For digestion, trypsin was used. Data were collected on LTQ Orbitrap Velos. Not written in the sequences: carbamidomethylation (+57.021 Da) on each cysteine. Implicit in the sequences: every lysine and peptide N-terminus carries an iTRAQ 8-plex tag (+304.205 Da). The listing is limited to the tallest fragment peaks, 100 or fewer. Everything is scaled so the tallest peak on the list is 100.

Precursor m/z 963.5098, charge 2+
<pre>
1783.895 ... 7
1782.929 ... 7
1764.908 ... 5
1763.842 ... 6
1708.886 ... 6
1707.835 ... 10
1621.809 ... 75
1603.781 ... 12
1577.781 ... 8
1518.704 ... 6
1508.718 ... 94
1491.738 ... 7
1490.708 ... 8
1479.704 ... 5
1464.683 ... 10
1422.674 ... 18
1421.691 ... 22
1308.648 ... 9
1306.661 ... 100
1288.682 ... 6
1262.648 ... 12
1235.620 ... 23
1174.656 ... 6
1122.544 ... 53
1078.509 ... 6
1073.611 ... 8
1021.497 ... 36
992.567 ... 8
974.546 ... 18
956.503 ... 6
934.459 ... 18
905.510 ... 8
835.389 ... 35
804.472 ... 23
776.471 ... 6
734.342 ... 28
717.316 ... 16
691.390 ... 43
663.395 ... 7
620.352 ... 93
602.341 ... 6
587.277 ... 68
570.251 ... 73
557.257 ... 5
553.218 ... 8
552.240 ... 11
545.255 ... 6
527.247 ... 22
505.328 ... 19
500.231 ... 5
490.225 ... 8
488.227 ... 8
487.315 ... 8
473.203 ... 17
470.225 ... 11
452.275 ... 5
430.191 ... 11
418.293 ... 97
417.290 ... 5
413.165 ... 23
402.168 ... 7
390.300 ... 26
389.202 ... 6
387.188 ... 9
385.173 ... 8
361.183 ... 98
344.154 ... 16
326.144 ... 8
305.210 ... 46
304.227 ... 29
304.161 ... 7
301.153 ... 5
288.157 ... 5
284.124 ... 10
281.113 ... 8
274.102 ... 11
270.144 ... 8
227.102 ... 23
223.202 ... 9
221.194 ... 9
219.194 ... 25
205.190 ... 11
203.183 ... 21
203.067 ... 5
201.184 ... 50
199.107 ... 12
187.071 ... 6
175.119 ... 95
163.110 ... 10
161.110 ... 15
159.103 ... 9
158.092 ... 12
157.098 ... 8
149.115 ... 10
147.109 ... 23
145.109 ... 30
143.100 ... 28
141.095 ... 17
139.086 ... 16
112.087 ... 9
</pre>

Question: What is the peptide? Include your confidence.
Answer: ISDALTSVTFPEGER
Confidence: 99%
Runners-up: -

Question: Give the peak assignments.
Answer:
* 175.12 = y1 +R
* 304.16 = y2 +E
* 361.18 = y3 +G
* 490.23 = y4 +E
* 587.28 = y5 +P
* 734.34 = y6 +F
* 835.39 = y7 +T
* 934.46 = y8 +V
* 1021.50 = y9 +S
* 1122.54 = y10 +T
* 1235.62 = y11 +L
* 1306.66 = y12 +A
* 1421.69 = y13 +D
* 1508.72 = y14 +S
* 418.29 = b1 +I
* 505.33 = b2 +S
* 620.35 = b3 +D
* 691.39 = b4 +A
* 804.47 = b5 +L
* 905.51 = b6 +T
* 992.57 = b7 +S
* 158.09 = y1-NH3
* 344.15 = y3-NH3
* 473.20 = y4-NH3
* 570.25 = y5-NH3
* 717.32 = y6-NH3
* 1490.71 = y14-H2O
* 487.32 = b2-H2O
* 602.34 = b3-H2O
* 974.55 = b7-H2O
* 1073.61 = b8-H2O
* 1174.66 = b9-H2O
* 390.30 = a1
* 663.40 = a4
* 187.07 = int(DA)
* 199.11 = int(PE-CO)
* 203.07 = int(SD)
* 227.10 = int(PE)
* 270.14 = int(TSV-H2O)
* 274.10 = int(SDA)
* 284.12 = int(PEG)
* 288.16 = int(TSV)
* 387.19 = int(SDAL)
* 389.20 = int(TSVT)
* 413.17 = int(PEGE)
* 112.09 = imm. R-NH3
* 305.21 = whole tag

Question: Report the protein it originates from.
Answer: cGMP-dependent protein kinase (PHATRDRAFT_3120, B7FQ87), residues 148 to 162.

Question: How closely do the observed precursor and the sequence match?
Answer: Against the calculated m/z of 963.5097, the error is +0.1 ppm.